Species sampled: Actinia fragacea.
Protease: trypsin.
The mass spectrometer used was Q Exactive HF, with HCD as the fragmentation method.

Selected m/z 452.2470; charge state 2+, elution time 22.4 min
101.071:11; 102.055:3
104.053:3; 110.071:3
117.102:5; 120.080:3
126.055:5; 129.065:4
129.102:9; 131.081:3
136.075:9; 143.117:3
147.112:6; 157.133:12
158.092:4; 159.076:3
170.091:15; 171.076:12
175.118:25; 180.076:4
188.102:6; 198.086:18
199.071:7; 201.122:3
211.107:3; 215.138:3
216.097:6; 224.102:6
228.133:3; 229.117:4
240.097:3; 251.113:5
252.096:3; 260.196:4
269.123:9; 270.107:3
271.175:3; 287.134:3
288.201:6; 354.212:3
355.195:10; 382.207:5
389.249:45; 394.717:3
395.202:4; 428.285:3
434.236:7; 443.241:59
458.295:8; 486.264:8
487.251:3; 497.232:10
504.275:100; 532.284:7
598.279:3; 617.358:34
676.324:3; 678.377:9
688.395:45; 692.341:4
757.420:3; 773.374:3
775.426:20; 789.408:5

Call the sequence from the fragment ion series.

Converting the precursor at m/z 452.2470 (2+) to neutral mass gives 902.479 Da.

Stepping through the y ions from the C-terminus, beginning from water plus a proton (19.018):
y1 175.118: +156.100 = R
y2 288.201: +113.083 = L/I
y3 389.249: +101.048 = T
y4 504.275: +115.026 = D
y5 617.358: +113.083 = L/I
y6 688.395: +71.037 = A
y7 775.426: +87.031 = S
Mass difference, last y ion to MH+: 128.06 = Q

b ladder, starting at 1.007 for a proton, read from the N-terminus:
b2 216.097: +215.090 = perhaps N + T, or Q + S (order unknown)
b3 287.134: +71.037 = A

The matched peptide is QSAIDTLR, calculated mass 902.482 Da. The mass differences alone cannot distinguish L from I.

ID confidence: 0.99
Identified fragments: 175.12 = y(1), 288.20 = y(2), 389.25 = y(3), 504.28 = y(4), 617.36 = y(5), 688.40 = y(6), 775.43 = y(7), 216.10 = b(2), 287.13 = b(3), 158.09 = y(1)-NH3, 271.18 = y(2)-NH3, 486.26 = y(4)-H2O, 487.25 = y(4)-NH3, 757.42 = y(7)-H2O, 198.09 = b(2)-H2O, 199.07 = b(2)-NH3, 269.12 = b(3)-H2O, 270.11 = b(3)-NH3, 382.21 = b(4)-H2O, 497.23 = b(5)-H2O, 598.28 = b(6)-H2O, 101.07 = a(1), 188.10 = a(2), 443.24 = prec-H2O++, 131.08 = internal-SA-CO, 159.08 = internal-SA, 201.12 = internal-ID-CO, 215.14 = internal-TL, 229.12 = internal-ID